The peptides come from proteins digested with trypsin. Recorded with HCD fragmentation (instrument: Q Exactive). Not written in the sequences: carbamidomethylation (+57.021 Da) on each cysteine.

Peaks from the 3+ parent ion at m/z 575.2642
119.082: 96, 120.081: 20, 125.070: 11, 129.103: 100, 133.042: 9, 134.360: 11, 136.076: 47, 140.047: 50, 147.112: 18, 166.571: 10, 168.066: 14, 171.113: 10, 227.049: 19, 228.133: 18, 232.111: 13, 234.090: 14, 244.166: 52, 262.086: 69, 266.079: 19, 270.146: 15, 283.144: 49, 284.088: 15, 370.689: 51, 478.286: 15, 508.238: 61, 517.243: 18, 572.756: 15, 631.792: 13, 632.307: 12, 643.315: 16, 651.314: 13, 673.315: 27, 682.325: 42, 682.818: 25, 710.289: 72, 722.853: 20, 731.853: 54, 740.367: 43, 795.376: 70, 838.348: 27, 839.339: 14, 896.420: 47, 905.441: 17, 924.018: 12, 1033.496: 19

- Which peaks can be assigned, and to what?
  651.31  y5
795.38  y7 +GS
896.42  y8 +T
1033.50  y9 +H
517.24  y9++
631.79  y11++ +TQ
682.33  y12++ +T
731.85  y13++ +V
262.09  b2 +TC
508.24  y9-H2O++
572.76  y10-NH3++
673.32  y12-H2O++
722.85  y13-H2O++
234.09  a2
133.04  Imm-C(cam)
136.08  Imm-Y

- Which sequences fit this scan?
  TCVTTQHTGSYAQNR (confidence 0.99)